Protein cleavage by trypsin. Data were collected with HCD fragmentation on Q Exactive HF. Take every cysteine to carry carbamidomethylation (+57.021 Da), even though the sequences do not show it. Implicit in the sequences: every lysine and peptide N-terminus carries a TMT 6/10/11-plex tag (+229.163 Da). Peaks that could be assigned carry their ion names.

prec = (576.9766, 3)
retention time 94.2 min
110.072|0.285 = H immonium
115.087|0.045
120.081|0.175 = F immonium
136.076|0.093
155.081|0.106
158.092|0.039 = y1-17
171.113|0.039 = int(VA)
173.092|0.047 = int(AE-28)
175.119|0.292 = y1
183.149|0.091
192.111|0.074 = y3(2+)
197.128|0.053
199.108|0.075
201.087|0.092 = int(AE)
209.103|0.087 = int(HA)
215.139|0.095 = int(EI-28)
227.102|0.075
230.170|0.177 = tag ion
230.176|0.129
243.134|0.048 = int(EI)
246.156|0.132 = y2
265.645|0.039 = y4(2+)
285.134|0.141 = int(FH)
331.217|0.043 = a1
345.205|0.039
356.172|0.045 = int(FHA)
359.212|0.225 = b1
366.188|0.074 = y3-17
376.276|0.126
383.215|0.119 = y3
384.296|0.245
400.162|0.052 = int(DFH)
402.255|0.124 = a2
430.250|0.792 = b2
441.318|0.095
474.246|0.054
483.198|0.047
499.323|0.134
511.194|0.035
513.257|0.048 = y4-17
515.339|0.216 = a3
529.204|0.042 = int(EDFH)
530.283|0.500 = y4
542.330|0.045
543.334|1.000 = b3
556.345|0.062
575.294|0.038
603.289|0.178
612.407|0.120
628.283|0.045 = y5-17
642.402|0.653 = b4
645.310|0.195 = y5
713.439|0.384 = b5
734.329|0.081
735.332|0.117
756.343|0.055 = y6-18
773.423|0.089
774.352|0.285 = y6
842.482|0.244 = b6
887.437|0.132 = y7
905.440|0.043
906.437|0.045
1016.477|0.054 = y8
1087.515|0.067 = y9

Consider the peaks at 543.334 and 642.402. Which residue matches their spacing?
Gap 99.068: valine (V), residue mass 99.068.

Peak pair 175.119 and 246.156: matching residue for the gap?
Gap: 71.037 | Match: alanine (A) | Residue mass: 71.037

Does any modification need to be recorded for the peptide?
Nope.

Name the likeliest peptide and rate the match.
EAIVAEIEDFHAR
Chance of being right: 99%
Could also be: none

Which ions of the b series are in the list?
b1, b2, b3, b4, b5 and b6.

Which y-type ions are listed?
y1, y2, y3, y4, y5, y6, y7, y8 and y9.

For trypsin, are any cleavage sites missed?
It has none.

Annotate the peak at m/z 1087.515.
What appears at m/z 1087.515 is y9, namely the last 9 residues (AEIEDFHAR), charge 1+.